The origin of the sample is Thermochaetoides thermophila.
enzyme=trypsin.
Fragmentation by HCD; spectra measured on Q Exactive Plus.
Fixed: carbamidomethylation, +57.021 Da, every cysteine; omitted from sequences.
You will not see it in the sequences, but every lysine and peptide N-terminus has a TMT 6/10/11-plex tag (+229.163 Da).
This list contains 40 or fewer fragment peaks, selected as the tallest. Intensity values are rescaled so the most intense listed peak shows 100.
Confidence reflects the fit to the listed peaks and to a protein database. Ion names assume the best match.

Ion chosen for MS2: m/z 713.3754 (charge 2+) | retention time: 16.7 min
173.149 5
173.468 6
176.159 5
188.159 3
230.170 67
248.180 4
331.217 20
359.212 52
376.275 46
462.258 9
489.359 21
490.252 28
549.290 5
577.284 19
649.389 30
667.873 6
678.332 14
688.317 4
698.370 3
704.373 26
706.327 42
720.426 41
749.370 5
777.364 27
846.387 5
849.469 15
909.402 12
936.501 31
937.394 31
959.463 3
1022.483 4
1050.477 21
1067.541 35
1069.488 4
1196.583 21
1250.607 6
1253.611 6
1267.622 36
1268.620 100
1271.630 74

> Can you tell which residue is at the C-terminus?
It is lysine (K).

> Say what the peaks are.
- 230.170: tag ion
- 331.217: a1
- 359.212: b1
- 376.275: y1
- 462.258: a2
- 489.359: y2
- 490.252: b2
- 549.290: a3
- 577.284: b3
- 649.389: y3
- 678.332: a4
- 688.317: b4-H2O
- 704.373: precursor-H2O++
- 706.327: b4
- 720.426: y4
- 749.370: a5
- 777.364: b5
- 849.469: y5
- 909.402: a6
- 936.501: y6
- 937.394: b6
- 1022.483: a7
- 1050.477: b7
- 1067.541: y7

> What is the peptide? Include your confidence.
- EMSEACLK [very strong, 99%]

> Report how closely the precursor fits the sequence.
Against the calculated m/z of 713.3777, the error is -3.3 ppm.